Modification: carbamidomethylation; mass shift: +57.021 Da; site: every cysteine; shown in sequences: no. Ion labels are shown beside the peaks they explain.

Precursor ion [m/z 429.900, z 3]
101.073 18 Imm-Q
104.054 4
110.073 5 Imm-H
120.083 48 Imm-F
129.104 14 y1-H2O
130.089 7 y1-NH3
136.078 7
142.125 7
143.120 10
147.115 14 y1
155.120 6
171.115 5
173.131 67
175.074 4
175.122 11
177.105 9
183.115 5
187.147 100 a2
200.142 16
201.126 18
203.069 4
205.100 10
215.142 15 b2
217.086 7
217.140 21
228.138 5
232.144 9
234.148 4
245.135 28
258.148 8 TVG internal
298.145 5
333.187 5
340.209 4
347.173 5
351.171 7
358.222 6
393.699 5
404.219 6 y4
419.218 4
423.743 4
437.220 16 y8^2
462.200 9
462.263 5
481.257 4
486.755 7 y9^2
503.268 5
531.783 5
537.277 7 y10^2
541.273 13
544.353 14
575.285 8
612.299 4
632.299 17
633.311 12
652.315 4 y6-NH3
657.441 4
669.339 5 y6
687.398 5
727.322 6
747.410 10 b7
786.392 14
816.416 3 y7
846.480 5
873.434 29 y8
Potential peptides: {"TITVGFQHAADK": "firm, 99%"}
Modifications: none | Theoretical neutral mass: 1286.6619 Da | Bond coverage: 8 of 11 | Source protein: PTS mannose/fructose/sorbose transporter subunit IIC (levF, A0A1D2KXC6)

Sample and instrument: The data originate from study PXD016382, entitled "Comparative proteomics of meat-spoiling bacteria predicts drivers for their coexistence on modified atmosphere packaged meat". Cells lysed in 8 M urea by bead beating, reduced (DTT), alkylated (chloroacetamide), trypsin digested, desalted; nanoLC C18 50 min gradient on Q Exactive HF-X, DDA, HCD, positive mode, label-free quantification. Recorded for this sample: material: bacterial cells; medium: meat simulation medium; time: exponential growth phase. Digest: trypsin. How were the spectra acquired? On Q Exactive HF-X, using HCD.